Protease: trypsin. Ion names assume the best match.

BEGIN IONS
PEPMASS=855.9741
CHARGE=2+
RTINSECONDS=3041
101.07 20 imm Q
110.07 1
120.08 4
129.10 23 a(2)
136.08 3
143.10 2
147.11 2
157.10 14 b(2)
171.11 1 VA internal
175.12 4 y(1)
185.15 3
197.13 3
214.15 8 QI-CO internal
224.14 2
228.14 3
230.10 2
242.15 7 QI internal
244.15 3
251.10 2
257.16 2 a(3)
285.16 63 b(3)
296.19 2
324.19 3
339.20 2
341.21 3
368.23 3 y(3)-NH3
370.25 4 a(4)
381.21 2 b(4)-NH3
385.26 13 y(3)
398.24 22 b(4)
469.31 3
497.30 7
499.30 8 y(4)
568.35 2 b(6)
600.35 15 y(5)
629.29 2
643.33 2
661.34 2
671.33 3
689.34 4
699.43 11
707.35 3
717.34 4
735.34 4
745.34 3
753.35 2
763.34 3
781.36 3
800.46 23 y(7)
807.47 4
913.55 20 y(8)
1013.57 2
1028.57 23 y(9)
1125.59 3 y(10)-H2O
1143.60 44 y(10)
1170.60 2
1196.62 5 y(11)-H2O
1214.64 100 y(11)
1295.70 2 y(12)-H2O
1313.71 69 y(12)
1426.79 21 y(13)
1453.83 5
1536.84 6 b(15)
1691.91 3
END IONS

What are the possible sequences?
GVQIVADDLTVTNPLR - 99%

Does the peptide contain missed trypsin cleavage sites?
Zero missed sites.